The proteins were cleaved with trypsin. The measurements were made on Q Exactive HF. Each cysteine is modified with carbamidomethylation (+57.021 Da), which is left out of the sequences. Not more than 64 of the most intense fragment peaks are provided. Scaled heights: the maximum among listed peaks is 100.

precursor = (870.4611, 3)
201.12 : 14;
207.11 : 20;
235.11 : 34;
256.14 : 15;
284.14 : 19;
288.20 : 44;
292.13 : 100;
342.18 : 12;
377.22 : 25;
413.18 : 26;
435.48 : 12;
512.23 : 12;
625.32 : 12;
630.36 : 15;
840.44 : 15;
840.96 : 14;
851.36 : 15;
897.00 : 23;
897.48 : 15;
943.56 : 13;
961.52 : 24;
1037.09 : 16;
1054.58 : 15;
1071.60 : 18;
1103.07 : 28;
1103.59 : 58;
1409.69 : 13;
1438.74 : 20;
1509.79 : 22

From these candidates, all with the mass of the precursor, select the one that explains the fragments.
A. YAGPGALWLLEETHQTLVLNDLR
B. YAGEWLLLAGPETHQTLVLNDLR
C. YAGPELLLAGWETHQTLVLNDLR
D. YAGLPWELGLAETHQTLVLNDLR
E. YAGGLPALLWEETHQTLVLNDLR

D fits best.

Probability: 0.99
Annotation: [(292.13, "b3"), (288.20, "y2"), (235.11, "b2"), (1103.07, "y19(2+)"), (413.18, "int PWE"), (961.52, "y17(2+)"), (897.00, "y16(2+)"), (1509.79, "y13"), (1438.74, "y12"), (207.11, "a2"), (284.14, "int PW"), (1071.60, "y9"), (1054.58, "y18(2+)"), (630.36, "y5"), (256.14, "int PW-CO"), (943.56, "y8")]